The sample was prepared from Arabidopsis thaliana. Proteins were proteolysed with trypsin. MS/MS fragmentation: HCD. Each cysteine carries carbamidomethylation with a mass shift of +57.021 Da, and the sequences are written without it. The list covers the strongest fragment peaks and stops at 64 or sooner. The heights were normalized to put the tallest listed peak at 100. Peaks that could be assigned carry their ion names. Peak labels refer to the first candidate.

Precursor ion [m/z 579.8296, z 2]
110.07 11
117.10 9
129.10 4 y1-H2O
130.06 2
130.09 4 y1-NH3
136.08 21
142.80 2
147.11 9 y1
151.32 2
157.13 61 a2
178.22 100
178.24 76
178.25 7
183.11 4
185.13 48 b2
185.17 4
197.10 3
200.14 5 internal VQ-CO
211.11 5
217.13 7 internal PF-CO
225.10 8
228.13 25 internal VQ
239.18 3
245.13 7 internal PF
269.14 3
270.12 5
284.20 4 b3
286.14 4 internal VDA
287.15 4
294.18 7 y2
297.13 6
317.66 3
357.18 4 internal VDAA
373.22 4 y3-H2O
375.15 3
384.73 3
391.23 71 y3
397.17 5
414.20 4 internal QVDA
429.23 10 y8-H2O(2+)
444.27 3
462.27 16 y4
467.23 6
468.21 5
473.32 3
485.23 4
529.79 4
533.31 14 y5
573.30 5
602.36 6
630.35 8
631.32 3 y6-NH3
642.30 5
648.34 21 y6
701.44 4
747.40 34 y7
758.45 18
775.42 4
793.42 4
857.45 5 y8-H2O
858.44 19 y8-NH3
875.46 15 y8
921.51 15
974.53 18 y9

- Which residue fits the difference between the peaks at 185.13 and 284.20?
  Delta = 99.07; match: valine (V) (residue mass 99.07).

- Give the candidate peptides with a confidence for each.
  AIVQVDAAPFK (confidence 99%)

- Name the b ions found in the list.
  b2 and b3.

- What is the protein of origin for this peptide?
  Small ribosomal subunit protein eS8z (RPS8A, Q93VG5), residues 101 to 111; number of other genes with the same peptide: 1.

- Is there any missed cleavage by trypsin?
  Missed cleavages: none.

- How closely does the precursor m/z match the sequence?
  Using the theoretical m/z of 579.8295, one obtains an error of +0.2 ppm.